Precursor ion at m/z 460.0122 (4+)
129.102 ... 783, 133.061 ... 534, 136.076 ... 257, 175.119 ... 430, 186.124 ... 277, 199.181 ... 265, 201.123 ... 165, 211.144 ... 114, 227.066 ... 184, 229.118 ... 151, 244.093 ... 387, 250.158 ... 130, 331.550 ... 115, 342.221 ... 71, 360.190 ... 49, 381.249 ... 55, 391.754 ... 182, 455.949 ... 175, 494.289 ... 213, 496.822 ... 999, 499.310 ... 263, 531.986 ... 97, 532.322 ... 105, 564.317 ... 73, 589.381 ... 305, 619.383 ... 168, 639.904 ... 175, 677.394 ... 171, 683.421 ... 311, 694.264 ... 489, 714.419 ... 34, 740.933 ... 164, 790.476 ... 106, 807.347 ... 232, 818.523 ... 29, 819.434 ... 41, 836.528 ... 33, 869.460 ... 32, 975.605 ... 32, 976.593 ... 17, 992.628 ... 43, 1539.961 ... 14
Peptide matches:
1. DQLDSTGKPLVALPARR (confidence 99%)
Modifications: none
Elemental formula: C79H137N25O25
Theoretical neutral mass: 1836.0217 Da
Error: -1.1 ppm
Matched intensity: 57%
Protein match: Transcription termination factor 2 (Ttf2, Q5NC05)
Position in protein: 799-815
Protein's organism: Mus musculus
Observed mass: 1836.020 Da
Residues the ladder does not order: D1-Q2, G7-K8, P9-L10, A12-L13, P14-R16
Peak labels:
ion	m/z
y1	175.119
y4	499.310
y4^2+	250.158
y6^2+	342.221
y7^2+	391.754
y9	992.628
y9^2+	496.822
y9^3+	331.550
y11^2+	589.381
y12^2+	639.904
y13^3+	455.949
y14^2+	740.933
y14^3+	494.289
y15^3+	531.986
b2	244.093
y9-NH3	975.605
b2-NH3	227.066
internal GK	186.124
internal LD-CO	201.123
internal PL	211.144
internal LD	229.118
internal PLVA	381.249
y15^3+ isotope	532.322

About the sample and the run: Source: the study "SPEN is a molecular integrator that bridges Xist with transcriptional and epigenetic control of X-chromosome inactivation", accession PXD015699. The analysed material came from Mus musculus. Conditions of this sample: material: nuclear extract; extract: GFP-trap immunoprecipitate. Proteins were proteolysed with trypsin. Acquisition: HCD on Q Exactive HF-X.